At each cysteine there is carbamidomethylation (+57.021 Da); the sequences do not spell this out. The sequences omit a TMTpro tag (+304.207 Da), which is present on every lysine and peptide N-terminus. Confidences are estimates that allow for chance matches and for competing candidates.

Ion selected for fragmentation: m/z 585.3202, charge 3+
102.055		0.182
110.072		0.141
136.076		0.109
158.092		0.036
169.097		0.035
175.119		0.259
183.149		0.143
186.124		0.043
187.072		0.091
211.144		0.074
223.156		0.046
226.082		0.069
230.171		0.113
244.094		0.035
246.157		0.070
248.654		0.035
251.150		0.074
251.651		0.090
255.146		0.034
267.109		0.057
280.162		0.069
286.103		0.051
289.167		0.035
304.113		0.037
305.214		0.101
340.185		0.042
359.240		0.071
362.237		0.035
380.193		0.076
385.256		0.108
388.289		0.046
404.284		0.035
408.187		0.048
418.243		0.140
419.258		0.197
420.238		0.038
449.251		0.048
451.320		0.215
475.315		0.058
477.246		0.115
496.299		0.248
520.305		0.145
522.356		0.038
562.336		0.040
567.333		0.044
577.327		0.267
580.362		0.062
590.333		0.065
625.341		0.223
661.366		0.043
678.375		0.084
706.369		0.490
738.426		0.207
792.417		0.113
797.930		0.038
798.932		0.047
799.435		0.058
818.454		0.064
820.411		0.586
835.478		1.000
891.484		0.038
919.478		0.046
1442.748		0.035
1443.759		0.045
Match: NTGENVPLEHIAR, 0.99
Elemental formula: C69[13C]7H125N21[15N]2O24
Theoretical neutral mass: 1752.9443 Da
Bonds covered: 12 of 12
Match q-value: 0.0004
Measured neutral mass: 1752.939 Da
Peak assignments: 175.119: y1 +R | 246.157: y2 +A | 359.240: y3 +I | 496.299: y4 +H | 248.654: y4^2 | 625.341: y5 +E | 738.426: y6 +L | 835.478: y7 +P | 418.243: y7^2 | 419.258: b1 +N | 520.305: b2 +T | 577.327: b3 +G | 706.369: b4 +E | 820.411: b5 +N | 919.478: b6 +V | 158.092: y1-NH3 | 818.454: y7-NH3 | 678.375: a4 | 792.417: a5 | 891.484: a6 | 183.149: internal-PL-CO | 187.072: internal-GE | 211.144: internal-PL | 223.156: internal-HI-CO | 226.082: internal-EN-H2O | 244.094: internal-EN | 251.150: internal-HI | 267.109: internal-EH | 340.185: internal-PLE | 380.193: internal-LEH | 477.246: internal-PLEH | 590.333: internal-PLEHI | 661.366: internal-PLEHIA | 102.055: imm. E | 110.072: imm. H | 305.214: cleaved tag

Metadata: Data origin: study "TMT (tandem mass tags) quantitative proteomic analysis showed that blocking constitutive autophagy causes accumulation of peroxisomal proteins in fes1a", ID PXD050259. Organism(s): Arabidopsis thaliana. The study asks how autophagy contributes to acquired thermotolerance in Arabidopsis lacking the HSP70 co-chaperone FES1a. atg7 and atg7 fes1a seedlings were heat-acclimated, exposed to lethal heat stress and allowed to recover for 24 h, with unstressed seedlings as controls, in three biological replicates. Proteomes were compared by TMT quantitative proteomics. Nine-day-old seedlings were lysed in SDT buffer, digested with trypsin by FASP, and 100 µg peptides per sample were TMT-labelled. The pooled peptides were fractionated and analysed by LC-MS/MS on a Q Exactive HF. For digestion, trypsin was used. Instrument and fragmentation method: Q Exactive HF, HCD.